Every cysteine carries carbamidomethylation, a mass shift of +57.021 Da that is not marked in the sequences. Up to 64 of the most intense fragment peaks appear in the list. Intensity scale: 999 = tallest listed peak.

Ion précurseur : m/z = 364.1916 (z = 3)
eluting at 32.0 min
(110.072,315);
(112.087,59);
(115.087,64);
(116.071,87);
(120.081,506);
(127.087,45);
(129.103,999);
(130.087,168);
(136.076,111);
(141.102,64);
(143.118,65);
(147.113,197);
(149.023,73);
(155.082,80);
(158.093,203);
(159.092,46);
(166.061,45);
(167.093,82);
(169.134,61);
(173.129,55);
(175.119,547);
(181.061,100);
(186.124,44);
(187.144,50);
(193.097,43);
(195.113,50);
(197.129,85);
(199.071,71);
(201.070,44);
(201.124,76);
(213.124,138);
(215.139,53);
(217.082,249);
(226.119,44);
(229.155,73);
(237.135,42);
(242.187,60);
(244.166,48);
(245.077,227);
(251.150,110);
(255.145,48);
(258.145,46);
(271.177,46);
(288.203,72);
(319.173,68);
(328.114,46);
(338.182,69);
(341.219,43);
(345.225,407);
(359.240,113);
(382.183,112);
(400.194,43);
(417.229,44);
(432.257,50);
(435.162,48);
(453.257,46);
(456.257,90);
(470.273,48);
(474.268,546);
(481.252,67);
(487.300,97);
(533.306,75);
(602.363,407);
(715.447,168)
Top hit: MDELKEGLR
Posterior probability: 99%
PTMs: none
Calculated mass: 1089.5488 Da
Share of listed intensity explained: 31%
Bond coverage: 6 of 8
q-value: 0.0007
Taxon: Mus musculus
Measured neutral mass: 1089.553 Da
Order not shown by the fragments: M1-E3
Identified fragments: R-NH3 immonium (112.087) | y1-NH3 (158.093) | y1 (175.119) | y2-NH3 (271.177) | y2 (288.203) | y3 (345.225) | y4-H2O (456.257) | y4 (474.268) | y5 (602.363) | y6 (715.447)

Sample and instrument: Sample origin: Mus musculus. Experimental condition: strain: C57BL/6J; material: isolated lung alveolar type 2 cells; genotype: wild type (WT/CreERT). Protease: trypsin. Fragmentation by HCD; spectra measured on Q Exactive HF.